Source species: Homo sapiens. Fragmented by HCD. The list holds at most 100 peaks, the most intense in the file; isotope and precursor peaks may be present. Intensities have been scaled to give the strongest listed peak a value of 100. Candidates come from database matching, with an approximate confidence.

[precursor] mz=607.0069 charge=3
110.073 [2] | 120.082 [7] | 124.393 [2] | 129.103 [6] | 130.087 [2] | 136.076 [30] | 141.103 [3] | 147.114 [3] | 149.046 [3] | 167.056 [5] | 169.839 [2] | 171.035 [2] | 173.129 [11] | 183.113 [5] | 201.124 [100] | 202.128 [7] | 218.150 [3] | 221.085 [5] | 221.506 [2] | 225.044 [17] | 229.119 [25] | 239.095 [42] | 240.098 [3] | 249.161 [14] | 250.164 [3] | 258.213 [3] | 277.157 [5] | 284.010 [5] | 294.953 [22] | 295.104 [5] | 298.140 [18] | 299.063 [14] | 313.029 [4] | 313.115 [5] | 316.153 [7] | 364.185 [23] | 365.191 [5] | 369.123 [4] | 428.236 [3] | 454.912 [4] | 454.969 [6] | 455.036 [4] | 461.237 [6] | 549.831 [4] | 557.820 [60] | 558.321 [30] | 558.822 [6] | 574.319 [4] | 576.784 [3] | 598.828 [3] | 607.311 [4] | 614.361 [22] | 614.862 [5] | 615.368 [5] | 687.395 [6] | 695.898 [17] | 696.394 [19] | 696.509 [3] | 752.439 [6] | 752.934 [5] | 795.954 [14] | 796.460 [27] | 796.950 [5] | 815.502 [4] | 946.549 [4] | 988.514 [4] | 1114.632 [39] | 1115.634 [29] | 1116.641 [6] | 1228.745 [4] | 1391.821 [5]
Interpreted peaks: 815.502 (y7), 946.549 (y8), 1114.632 (y10), 557.820 (y10++), 614.361 (y11++), 695.898 (y12++), 752.439 (y13++), 795.954 (y14++), 229.119 (b2), 316.153 (b3), 298.140 (b3-H2O), 201.124 (a2), 249.161 (internal-LY-CO), 277.157 (internal-LY), 136.076 (imm Y), 202.128 (a2 isotope), 250.164 (internal-LY-CO isotope), 558.321 (y10++ isotope), 558.822 (y10++ 2nd isotope), 614.862 (y11++ isotope), 615.368 (y11++ 2nd isotope), 696.394 (y12++ isotope), 752.934 (y13++ isotope), 796.460 (y14++ isotope), 1115.634 (y10 isotope), 1116.641 (y10 2nd isotope)
First choice: DLSLYLPAMEKQ(+0.98)LAIL
Estimated confidence: 0.90
Modifications: deamidation on Q12; Molecular formula: C84H139N17O25S; Calculated mass: 1817.9849 Da; Mass error: +7.7 ppm; Protein: Pleckstrin homology domain-containing family A member 8 (PLEKHA8, Q96JA3); Position in protein: 489-504; Stretches of unproven order: D1-L2, P7-A8, E10-L16